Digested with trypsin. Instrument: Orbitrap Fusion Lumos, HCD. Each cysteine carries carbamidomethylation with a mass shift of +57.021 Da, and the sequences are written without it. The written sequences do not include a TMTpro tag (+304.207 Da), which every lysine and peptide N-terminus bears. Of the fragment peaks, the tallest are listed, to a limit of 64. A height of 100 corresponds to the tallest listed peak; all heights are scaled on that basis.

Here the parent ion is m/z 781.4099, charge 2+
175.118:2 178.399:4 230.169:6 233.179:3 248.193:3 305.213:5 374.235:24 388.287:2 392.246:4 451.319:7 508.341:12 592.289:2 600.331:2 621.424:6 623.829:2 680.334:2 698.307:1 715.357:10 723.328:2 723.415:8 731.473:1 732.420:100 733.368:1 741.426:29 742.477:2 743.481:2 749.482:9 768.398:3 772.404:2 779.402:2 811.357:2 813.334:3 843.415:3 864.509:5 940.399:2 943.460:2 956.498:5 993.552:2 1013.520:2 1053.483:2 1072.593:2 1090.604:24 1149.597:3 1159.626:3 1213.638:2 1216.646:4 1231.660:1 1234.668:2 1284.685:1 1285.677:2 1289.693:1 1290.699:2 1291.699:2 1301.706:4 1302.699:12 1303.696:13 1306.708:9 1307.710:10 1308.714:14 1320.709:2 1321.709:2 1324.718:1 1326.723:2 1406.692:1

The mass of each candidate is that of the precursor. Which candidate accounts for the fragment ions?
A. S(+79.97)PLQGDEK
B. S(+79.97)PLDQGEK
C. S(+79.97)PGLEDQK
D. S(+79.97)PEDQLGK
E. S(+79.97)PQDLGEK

Choice D (S(+79.97)PEDQLGK). Matched b and y ions per candidate: 3 for A, 3 for B, 3 for C, 9 for D and 3 for E.

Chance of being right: 99%
Peak labels: 305.213 cleaved tag, 451.319 y1, 508.341 y2, 600.331 b3-H3PO4, 621.424 y3, 698.307 b3, 715.357 b4-H3PO4, 731.473 y4-H2O, 732.420 precursor-H3PO4^2, 749.482 y4, 772.404 precursor-H2O^2, 813.334 b4, 843.415 b5-H3PO4, 864.509 y5, 956.498 b6-H3PO4, 993.552 y6, 1013.520 b7-H3PO4, 1072.593 y7-H2O, 1090.604 y7